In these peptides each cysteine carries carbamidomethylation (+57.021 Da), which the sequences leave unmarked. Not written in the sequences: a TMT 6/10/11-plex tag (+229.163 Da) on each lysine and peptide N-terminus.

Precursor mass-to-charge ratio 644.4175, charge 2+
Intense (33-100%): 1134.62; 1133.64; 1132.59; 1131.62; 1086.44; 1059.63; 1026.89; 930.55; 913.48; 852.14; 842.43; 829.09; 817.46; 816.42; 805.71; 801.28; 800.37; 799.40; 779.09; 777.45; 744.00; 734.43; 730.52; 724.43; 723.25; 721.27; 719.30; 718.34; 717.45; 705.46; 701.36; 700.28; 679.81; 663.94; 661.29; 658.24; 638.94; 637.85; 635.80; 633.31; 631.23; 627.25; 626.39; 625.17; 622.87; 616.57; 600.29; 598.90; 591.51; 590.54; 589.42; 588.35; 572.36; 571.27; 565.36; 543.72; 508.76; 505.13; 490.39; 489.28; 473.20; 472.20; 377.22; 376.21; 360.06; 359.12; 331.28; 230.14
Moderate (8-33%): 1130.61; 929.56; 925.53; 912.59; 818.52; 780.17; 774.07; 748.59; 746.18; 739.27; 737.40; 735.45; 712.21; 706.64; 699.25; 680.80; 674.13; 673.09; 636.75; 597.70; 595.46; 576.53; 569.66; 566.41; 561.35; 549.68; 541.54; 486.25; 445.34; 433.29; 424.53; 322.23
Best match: ELVEVIK
Estimated confidence: 99%
Theoretical neutral mass: 1286.8215 Da | Error: -0.8 ppm | Matched intensity: 17% | Backbone bonds with an ion: 6 of 6 | Species: Homo sapiens | Stretches of unproven order: none
Fragment matches:
- b1, 359.12
- y1, 376.21
- y1 iso1, 377.22
- b2, 472.20
- y2, 489.28
- b3, 571.27
- y3, 588.35
- b4, 700.28
- y4, 717.45
- b5, 799.40
- y5, 816.42
- y6, 929.56

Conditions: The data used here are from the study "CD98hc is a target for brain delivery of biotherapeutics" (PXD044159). The sample was prepared from Homo sapiens. Peptides were produced with trypsin as the protease. The mass spectrometer used was Orbitrap Fusion, with CID as the fragmentation method. Low-resolution MS/MS; allow 0.5 m/z on fragment masses.